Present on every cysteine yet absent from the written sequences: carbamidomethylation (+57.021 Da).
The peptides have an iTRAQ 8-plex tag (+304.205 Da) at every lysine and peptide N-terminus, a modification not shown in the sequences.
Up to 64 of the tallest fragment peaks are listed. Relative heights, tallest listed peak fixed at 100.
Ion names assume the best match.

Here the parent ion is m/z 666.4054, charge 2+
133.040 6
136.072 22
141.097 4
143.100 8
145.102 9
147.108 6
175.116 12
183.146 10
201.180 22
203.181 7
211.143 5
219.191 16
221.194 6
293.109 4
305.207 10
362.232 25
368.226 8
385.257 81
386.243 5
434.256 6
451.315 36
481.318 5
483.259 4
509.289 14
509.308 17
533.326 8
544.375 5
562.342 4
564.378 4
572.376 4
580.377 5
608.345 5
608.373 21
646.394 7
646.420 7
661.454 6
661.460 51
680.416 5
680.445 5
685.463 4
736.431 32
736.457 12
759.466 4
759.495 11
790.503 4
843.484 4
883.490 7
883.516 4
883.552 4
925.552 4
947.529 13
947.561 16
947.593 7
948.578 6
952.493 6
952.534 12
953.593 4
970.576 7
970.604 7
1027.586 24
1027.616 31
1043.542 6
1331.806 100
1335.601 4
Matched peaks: 175.116 y1 +R; 385.257 y3 +PI; 970.576 y8; 362.232 b1 +G; 572.376 b3 +PI; 685.463 b4 +I; 947.561 b6 +FD; 368.226 y3-NH3; 483.259 y4-NH3; 544.375 a3; 1331.806 precursor
Candidate sequences:
  GPIIFDPIR: 98%
Formula: C56[13C]7H102N15[15N]O15
Calculated monoisotopic mass: 1330.7916 Da
Backbone bonds with an ion: 5 of 8
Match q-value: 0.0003
Residues the ladder does not order: P2-I3, F5-D6, P7-I8
Looks chimeric with: GFVQFCYEPIK, charge 3, m/z 666.03; its peaks: 509.308 b2; 608.373 b3; 661.460 y3; 736.431 b4; 790.503 y4

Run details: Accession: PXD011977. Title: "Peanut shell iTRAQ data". The sample derives from Arachis hypogaea. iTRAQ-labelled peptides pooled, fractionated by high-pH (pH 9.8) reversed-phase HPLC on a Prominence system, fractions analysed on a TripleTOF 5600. The sample: run type: fraction series; material: shell; extract: high-pH reversed-phase peptide fraction; itraq channels: mixed treatment conditions. Protease used: trypsin. The data come from TripleTOF 5600.